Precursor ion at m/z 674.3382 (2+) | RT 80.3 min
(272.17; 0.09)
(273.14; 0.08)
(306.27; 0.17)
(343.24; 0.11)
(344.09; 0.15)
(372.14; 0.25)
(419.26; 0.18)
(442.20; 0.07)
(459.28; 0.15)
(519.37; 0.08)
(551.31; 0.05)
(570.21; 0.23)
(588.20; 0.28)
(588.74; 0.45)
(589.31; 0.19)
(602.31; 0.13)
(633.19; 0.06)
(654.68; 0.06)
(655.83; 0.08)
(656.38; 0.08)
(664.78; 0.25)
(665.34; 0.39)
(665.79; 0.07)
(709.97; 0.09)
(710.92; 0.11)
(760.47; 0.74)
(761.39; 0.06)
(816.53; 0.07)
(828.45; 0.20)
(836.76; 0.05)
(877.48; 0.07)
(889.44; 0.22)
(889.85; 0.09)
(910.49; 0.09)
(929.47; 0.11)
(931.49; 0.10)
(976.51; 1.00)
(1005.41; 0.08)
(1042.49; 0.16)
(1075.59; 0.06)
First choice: GTNVSEPMLIMR, 99%
Elemental formula: C56H98N16O18S2; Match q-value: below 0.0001; Protein: AAA+ ATPase domain-containing protein (AB1Y20_001654, A0AB34KE80); Neutral mass: 1346.662 Da; Order not fixed by the main ion series: G1-N3, P7-M8, M11-R12
Marked peaks:
| m/z | ion |
|---|---|
| 306.27 | y2 |
| 419.26 | y3 |
| 760.47 | y6 |
| 889.44 | y7 |
| 976.51 | y8 |
| 1075.59 | y9 |
| 372.14 | b4 |
| 459.28 | b5 |
| 588.20 | b6 |
| 816.53 | b8 |
| 929.47 | b9 |
| 1042.49 | b10 |
| 442.20 | b5-17 |
| 570.21 | b6-18 |
| 344.09 | a4 |
| 665.34 | parent-18^2 |
| 761.39 | y6 isotope |

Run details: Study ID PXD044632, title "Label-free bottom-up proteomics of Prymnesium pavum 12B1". The analysed material came from Prymnesium parvum. Sample details: strain: 12B1; material: lyophilized cell pellet; extract: tryptic peptides (urea/SDS lysate). Cleavage enzyme: trypsin. Data were collected with CID fragmentation on Orbitrap Fusion. MS2 resolution: low (0.5 m/z tolerance).